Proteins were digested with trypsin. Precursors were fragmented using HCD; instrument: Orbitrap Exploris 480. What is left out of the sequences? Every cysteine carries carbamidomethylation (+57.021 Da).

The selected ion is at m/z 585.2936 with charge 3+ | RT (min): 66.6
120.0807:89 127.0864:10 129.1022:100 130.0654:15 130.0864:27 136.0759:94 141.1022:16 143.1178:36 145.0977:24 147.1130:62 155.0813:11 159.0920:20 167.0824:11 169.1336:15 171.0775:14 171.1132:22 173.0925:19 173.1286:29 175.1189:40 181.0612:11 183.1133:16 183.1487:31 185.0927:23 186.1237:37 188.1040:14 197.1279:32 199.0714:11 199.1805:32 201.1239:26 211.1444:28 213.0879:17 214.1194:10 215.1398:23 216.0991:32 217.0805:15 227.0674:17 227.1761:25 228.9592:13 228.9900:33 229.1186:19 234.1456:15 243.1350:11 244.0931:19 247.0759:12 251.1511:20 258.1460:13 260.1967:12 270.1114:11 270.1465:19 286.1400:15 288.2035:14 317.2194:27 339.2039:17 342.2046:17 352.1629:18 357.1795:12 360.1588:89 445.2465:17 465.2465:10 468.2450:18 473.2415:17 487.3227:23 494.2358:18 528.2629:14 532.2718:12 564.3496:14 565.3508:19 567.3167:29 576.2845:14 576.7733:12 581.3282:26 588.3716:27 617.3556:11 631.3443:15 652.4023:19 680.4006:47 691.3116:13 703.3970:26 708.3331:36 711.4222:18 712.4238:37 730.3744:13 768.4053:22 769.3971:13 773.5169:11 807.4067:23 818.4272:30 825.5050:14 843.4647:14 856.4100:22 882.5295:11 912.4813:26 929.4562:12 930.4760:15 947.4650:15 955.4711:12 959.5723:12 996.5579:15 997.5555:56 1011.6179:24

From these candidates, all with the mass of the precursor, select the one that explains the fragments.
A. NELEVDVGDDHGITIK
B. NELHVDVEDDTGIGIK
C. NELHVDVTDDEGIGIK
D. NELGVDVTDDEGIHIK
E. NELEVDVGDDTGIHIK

Answer: B, NELHVDVEDDTGIGIK. Matched b and y ions stand at 6 for A, 13 for B, 10 for C, 4 for D and 6 for E.

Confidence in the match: 99%
Annotation: 129.10 [y1-H2O]; 130.09 [y1-NH3]; 147.11 [y1]; 216.10 [a2]; 227.07 [b2-NH3]; 244.09 [b2]; 260.20 [y2]; 317.22 [y3]; 357.18 [b3]; 487.32 [y5]; 494.24 [b4]; 576.28 [b5-NH3]; 588.37 [y6]; 691.31 [b6-NH3]; 703.40 [y7]; 708.33 [b6]; 807.41 [b7]; 818.43 [y8]; 929.46 [y9-H2O]; 947.47 [y9]